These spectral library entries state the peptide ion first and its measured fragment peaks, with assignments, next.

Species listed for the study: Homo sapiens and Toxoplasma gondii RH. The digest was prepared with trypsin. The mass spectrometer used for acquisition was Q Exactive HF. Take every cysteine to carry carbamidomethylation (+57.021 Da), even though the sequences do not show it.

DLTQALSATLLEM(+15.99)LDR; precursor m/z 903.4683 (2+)
120.081  5
129.103  1
136.076  3
147.113  1
159.093  1
175.120  4 = y1
183.150  2
201.124  3 = a2
211.145  2
212.104  2
213.088  1
215.139  1
229.119  3 = b2
230.115  3
263.108  1
278.116  2
284.138  2
294.183  2
296.126  2
301.152  2 = internal TQA
312.155  2 = b3-18
314.135  1
330.173  2
345.224  2
355.199  2
369.176  2
440.214  3 = b4-18
453.229  3
455.218  2
458.234  5 = b4
479.235  3
486.268  6 = y4-64
511.240  3
529.262  12 = b5
550.259  3 = y4
577.313  10
597.311  11
615.311  4 = y5-64
679.307  4 = y5
728.391  12
733.337  5
744.342  6
792.399  12 = y6
808.405  7
842.512  14
860.401  10
901.500  43
931.452  26
942.536  16
955.594  16
1006.506  16 = y8
1013.560  27 = y9-64
1029.526  34
1038.503  10
1077.562  23 = y9
1100.605  100 = y10-64
1164.597  48 = y10
1172.559  13
1189.701  17
1213.675  49 = y11-64
1277.695  22 = y11
1284.716  34 = y12-64
1304.723  24
1348.735  14 = y12
Probability correct: 99%

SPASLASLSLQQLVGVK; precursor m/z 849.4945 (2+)
120.081  3
129.103  5 = y1-18
157.097  3 = a2
175.119  3
185.092  5 = b2
211.145  3
238.119  6 = b3-18
256.129  10 = b3
303.203  6 = y3
325.151  14 = b4-18
341.192  4
343.163  10 = b4
402.275  5 = y4
410.239  4
420.223  3
428.256  6
438.235  13 = b5-18
440.249  3 = internal PASLA
456.248  10 = b5
507.254  3
509.272  12 = b6-18
515.355  9 = y5
527.283  5 = b6
553.299  3
570.327  3
596.308  6 = b7-18
610.303  4
626.389  3 = y6-17
643.412  11 = y6
645.261  3
709.388  11 = b8-18
720.360  3
724.352  4
727.398  4 = b8
729.360  8
753.445  6
759.318  4
763.335  3
769.422  3
771.469  13 = y7
779.347  4
783.380  3
797.410  5
800.396  14
823.463  7
838.388  4
878.455  7
884.562  11 = y8
924.474  5
937.446  24
940.546  6
971.590  60 = y9
1010.473  5
1040.444  5
1055.505  8
1066.495  9
1084.670  31 = y10
1171.708  99 = y11
1225.722  7 = y12-17
1237.622  9
1242.746  100 = y12
1252.592  23
1355.822  15 = y13
1442.858  25 = y14
Probability correct: 99%

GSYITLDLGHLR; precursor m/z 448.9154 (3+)
110.072  2 = imm(H)
120.081  6
129.103  3
130.087  2
131.082  13
136.076  11 = imm(Y)
147.113  5
157.134  2
159.077  6
173.129  5
175.119  5 = y1
185.165  5
187.145  4
201.124  4
213.161  2
217.135  2
221.093  2
233.166  2
235.108  11
249.160  3
255.147  2
260.198  8
263.104  4
272.164  3
288.204  2 = y2
314.209  2
317.190  8
328.188  11
346.178  2
362.172  12
377.191  4
389.252  7
407.267  11
408.270  12
443.266  2
463.270  2
472.289  18
476.258  10
482.284  13 = y4
503.299  3
509.298  2
523.297  40
536.320  23
563.359  2
571.331  2
579.328  2
585.373  21
590.347  3
595.367  19 = y5
616.349  3
622.365  44
623.368  72
633.373  46
645.362  4
649.314  3
692.419  3
698.457  33
710.396  42 = y6
720.394  3
736.452  100
761.401  4
807.490  17
823.480  19 = y7
924.532  26 = y8
Probability correct: 99%